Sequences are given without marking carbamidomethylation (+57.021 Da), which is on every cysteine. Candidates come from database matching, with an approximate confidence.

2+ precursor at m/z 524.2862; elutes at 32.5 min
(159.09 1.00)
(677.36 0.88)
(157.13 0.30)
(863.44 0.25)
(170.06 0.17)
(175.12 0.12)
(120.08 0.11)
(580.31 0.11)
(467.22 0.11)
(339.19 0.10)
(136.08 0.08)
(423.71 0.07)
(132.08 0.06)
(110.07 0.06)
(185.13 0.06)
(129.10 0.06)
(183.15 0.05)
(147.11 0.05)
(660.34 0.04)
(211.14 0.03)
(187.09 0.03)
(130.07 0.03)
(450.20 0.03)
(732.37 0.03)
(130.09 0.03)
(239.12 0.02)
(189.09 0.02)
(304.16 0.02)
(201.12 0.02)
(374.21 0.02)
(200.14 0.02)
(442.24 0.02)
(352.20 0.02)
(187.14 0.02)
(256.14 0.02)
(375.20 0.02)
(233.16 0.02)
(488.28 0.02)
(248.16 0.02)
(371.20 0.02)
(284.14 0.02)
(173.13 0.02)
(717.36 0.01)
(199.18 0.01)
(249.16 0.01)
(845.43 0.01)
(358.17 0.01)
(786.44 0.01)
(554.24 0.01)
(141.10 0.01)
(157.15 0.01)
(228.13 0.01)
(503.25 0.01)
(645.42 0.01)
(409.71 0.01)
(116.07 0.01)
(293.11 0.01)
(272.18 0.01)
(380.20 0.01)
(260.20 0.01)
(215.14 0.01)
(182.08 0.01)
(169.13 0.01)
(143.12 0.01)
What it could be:
* AIWPLYER (secure)
Modifications: none; Elemental formula: C51H74N12O12; Share of listed intensity explained: 76%; Backbone bonds with an ion: 6 of 7; Measured neutral mass: 1046.558 Da
What each peak is: 136.08 = imm Y | 157.13 = a2 | 159.09 = imm W | 175.12 = y1 | 183.15 = int. PL-CO | 185.13 = b2 | 211.14 = int. PL | 256.14 = int. WP-CO | 284.14 = int. WP | 293.11 = int. YE | 304.16 = y2 | 339.19 = y5^2 | 371.20 = b3 | 374.21 = int. PLY | 423.71 = y6-NH3^2 | 450.20 = y3-NH3 | 467.22 = y3 | 503.25 = int. PLYE | 580.31 = y4 | 660.34 = y5-NH3 | 677.36 = y5 | 845.43 = y6-H2O | 863.44 = y6

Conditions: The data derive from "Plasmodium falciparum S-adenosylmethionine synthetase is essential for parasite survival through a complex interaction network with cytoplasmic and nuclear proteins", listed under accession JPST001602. The sample: organism: Plasmodium falciparum; strain: NF54; extract: streptavidin pull-down of biotinylated proteins; method: nanoLC-MS/MS Orbitrap Exploris 480 DDA positive mode. Proteins were proteolysed with trypsin. Peptides were fragmented with HCD.